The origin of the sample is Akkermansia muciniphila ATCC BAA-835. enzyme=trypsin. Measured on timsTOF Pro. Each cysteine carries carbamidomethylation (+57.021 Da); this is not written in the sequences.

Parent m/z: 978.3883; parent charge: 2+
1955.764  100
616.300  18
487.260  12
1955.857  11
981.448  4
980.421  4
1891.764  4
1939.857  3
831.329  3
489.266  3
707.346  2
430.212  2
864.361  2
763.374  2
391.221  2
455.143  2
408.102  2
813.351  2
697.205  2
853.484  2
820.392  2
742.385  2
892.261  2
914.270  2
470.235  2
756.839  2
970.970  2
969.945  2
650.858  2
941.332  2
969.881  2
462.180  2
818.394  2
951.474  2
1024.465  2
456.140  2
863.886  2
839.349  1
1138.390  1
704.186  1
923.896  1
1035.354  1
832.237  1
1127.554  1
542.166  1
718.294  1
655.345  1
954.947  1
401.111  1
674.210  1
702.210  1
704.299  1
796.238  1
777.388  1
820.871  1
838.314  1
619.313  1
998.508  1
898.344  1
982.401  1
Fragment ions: 1955.764 [parent], 616.300 [y5], 487.260 [y4], 831.329 [y14^2+], 763.374 [y6], 455.143 [b3], 408.102 [int(CSC)], 820.392 [y7], 914.270 [b7-H2O], 470.235 [y4-NH3], 969.881 [parent-NH3^2+], 1024.465 [y9], 542.166 [b4], 674.210 [a5], 702.210 [b5]
Interpretation: M[+15.9949]FCSCETGFGFEPNTR, probability 99%
Molecular formula: C82H118N22O28S3
Calculated monoisotopic mass: 1954.7648 Da
Intensity explained: 63%
Bonds covered: 9 of 15
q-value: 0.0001
From protein: Aspartyl/glutamyl-tRNA(Asn/Gln) amidotransferase subunit B (gatB, B2UMA7)
Protein positions: 24-39
Order not fixed by the main ion series: M1-F2, E6-T7, G8-F9, P13-R16